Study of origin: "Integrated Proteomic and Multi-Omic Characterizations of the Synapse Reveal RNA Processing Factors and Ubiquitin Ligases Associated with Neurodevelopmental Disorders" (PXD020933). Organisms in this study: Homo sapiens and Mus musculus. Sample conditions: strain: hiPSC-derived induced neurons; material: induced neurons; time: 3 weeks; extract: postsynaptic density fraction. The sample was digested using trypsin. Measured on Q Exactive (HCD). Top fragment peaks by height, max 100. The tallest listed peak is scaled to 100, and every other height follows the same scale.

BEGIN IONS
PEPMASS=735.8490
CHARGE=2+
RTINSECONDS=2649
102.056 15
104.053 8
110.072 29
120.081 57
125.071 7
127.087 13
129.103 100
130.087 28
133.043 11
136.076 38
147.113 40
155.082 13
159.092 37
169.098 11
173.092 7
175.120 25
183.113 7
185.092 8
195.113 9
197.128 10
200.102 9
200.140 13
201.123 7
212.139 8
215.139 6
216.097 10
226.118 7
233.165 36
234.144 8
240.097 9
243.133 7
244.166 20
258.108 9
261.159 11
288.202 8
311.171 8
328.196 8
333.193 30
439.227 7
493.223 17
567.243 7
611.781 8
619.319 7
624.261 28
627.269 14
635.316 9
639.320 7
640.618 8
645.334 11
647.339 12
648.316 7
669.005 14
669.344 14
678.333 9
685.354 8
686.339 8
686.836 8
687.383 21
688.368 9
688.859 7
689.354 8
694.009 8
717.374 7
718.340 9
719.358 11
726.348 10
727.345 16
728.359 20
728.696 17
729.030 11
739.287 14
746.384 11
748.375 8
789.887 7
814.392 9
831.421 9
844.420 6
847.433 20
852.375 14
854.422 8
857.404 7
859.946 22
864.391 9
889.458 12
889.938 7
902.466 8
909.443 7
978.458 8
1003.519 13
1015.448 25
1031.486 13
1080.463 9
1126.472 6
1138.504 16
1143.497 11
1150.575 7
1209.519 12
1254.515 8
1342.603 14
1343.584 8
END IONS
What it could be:
1. KAQQYLDMC(+57.02)WK, 99%
Mods: carbamidomethylation on C9 | Calculated mass: 1469.6795 Da | Intensity explained: 39% | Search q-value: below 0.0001 | Stretches of unproven order: none
Labelled peaks:
| m/z | ion |
|---|---|
| 129.103 | y1-18 |
| 147.113 | y1 |
| 136.076 | imm. Y |
| 159.092 | imm. W |
| 333.193 | y2 |
| 130.087 | y1-17 |
| 624.261 | y4 |
| 1015.448 | y7 |
| 847.433 | b7 |
| 493.223 | y3 |
| 1138.504 | b9 |
| 627.269 | y9-18^2 |
| 852.375 | y6 |
| 1342.603 | y10 |
| 739.287 | y5 |
| 200.140 | b2 |
| 133.043 | imm. C(cam) |
| 1143.497 | y8 |
| 1254.515 | y9-17 |
| 311.171 | b3-17 |
| 104.053 | imm. M |
| 328.196 | b3 |
| 439.227 | b4-17 |
| 183.113 | b2-17 |
| 619.319 | b5 |
| 1126.472 | y8-17 |